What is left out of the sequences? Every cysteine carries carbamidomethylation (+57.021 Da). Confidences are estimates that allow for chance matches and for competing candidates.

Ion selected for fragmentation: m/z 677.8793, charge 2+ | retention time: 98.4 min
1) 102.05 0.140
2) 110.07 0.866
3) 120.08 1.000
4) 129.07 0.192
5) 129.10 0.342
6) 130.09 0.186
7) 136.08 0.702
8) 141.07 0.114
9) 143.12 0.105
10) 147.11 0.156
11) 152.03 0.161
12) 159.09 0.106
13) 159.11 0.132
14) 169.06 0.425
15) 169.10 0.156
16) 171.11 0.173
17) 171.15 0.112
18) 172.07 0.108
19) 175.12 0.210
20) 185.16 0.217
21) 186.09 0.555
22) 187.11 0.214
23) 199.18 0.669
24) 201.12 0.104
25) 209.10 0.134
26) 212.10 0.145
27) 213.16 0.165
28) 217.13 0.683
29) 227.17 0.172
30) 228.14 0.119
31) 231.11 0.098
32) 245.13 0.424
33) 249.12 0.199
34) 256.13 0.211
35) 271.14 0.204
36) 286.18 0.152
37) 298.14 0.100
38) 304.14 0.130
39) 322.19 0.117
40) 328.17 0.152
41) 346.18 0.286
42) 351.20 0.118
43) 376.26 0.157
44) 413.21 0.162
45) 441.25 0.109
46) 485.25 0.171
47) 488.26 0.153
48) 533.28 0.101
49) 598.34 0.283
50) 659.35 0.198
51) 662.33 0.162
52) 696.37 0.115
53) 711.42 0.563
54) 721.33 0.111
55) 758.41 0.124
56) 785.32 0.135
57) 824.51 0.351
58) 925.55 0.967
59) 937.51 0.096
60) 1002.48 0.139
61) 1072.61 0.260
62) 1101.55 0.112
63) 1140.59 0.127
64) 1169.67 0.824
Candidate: GQPFTIILYFR [confident]
Mods: none; Chemical formula: C67H99N15O15; Calculated monoisotopic mass: 1353.7445 Da; Precursor mass error: -0.3 ppm; Intensity explained: 42%; Species: Homo sapiens; Observed mass: 1353.744 Da; Order not shown by the fragments: G1-Q2
Fragment assignments:
m/z 120.08: Imm-F
m/z 136.08: Imm-Y
m/z 169.06: b2-NH3
m/z 175.12: y1
m/z 186.09: b2
m/z 322.19: y2
m/z 328.17: internal PFT-H2O
m/z 346.18: internal PFT
m/z 485.25: y3
m/z 598.34: y4
m/z 711.42: y5
m/z 824.51: y6
m/z 925.55: y7
m/z 1072.61: y8
m/z 1169.67: y9

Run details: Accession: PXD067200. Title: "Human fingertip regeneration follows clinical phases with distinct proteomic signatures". Origin (species): Homo sapiens. Sample conditions: material: wound fluid; clinical group: fingertip amputation wound; treatment: silicone finger cap. The digesting enzyme was trypsin. For these measurements the instrument was Q Exactive HF.